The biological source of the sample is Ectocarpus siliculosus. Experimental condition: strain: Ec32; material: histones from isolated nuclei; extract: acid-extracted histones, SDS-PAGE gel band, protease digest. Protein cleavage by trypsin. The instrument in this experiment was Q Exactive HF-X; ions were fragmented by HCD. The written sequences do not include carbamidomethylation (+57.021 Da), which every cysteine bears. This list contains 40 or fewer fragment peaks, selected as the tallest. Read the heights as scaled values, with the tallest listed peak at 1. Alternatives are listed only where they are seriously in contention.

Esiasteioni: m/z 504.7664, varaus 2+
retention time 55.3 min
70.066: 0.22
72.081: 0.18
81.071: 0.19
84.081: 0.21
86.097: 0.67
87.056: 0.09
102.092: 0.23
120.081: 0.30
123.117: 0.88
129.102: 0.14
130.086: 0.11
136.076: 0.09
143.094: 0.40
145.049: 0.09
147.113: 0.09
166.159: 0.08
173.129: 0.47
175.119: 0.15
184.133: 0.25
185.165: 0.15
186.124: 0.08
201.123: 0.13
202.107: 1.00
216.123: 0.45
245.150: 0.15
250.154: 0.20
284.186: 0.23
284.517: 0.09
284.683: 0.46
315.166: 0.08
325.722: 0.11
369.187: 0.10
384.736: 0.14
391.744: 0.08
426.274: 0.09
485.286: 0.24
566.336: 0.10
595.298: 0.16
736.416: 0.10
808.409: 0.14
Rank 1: SLNVAWYR
Certainty: 0.99
Lower-ranked matches: n/a
PTMs: none | Formula: C47H69N13O12 | Monoisotopic mass: 1007.5189 Da | Error: -0.6 ppm | Share of listed intensity explained: 24% | Cleavages seen: 4 of 7 | Measured neutral mass: 1007.518 Da | Order not fixed by the main ion series: S1-L2, A5-Y7
Peaks accounted for: 72.081 -> V immonium, 86.097 -> L/I immonium, 87.056 -> N immonium, 136.076 -> Y immonium, 173.129 -> a2, 175.119 -> y1, 201.123 -> b2, 315.166 -> b3, 595.298 -> y4, 808.409 -> y6